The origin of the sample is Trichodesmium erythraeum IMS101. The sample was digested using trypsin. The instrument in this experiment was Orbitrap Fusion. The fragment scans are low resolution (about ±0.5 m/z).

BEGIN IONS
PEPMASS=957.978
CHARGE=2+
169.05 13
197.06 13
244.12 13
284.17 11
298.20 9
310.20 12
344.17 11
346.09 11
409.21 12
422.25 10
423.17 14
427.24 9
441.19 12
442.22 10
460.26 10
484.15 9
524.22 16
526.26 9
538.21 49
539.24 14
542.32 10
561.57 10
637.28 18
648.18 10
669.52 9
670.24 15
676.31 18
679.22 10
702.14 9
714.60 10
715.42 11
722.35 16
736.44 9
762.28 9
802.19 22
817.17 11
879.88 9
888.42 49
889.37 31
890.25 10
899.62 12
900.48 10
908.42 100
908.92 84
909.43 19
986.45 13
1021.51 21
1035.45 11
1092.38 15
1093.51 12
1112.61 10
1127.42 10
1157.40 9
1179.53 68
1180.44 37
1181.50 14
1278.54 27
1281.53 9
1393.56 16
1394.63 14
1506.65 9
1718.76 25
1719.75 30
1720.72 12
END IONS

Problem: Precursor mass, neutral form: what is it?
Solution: 1913.941 Da. Working: subtract the proton mass 1.00728 from the m/z, then multiply by 2.

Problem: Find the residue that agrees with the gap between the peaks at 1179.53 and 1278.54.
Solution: The peaks are 99.01 apart, matching valine (V) with residue mass 99.07.

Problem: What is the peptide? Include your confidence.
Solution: VPPDIDVSGFPDSEVVSR
Confidence: 99%
Runners-up: nothing close

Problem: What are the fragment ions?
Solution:
460.26,y4
676.31,y6
888.42,y8
1035.45,y9
1092.38,y10
1179.53,y11
1278.54,y12
1393.56,y13
1506.65,y14
1718.76,y16
908.42,y17 2+
197.06,b2
409.21,b4
637.28,b6
736.44,b7
244.12,y2-H2O
344.17,y3-NH3
169.05,a2
889.37,y8 M+1
1093.51,y10 M+1
1180.44,y11 M+1
1394.63,y13 M+1
1719.75,y16 M+1